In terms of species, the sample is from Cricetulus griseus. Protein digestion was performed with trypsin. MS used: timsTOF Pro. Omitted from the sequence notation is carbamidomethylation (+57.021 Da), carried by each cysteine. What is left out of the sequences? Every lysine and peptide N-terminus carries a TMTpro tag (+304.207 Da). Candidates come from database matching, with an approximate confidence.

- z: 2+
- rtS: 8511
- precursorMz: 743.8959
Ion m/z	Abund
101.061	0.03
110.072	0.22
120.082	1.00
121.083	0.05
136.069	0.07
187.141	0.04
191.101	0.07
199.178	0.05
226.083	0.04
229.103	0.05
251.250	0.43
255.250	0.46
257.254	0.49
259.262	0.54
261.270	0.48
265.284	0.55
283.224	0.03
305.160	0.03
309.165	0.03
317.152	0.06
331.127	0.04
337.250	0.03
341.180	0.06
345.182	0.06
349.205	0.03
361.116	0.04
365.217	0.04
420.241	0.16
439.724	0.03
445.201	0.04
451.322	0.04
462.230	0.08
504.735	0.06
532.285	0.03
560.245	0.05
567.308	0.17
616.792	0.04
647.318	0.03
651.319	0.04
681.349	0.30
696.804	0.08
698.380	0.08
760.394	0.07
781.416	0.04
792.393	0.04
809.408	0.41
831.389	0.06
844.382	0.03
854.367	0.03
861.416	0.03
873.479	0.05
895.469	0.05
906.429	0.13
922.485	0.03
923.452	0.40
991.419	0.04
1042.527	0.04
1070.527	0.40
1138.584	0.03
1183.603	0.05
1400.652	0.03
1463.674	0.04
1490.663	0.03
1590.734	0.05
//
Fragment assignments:
- 191.10: y2 +TA
- 420.24: b1 +D
- 567.31: b2 +F
- 681.35: b3 +N
- 809.41: b4 +Q
- 923.45: b5 +N
- 1070.53: b6 +F
- 1183.60: b7 +I
- 906.43: b5-NH3
- 781.42: a4
- 1042.53: a6
- 120.08: imm. F
First choice: DFNQNFILTA (confidence 99%)
Formula: C62[13C]7H104N14[15N]2O20 | Theoretical neutral mass: 1485.7788 Da | Matched intensity: 38% | Backbone bonds with an ion: 8 of 9 | Order not fixed by the main ion series: T9-A10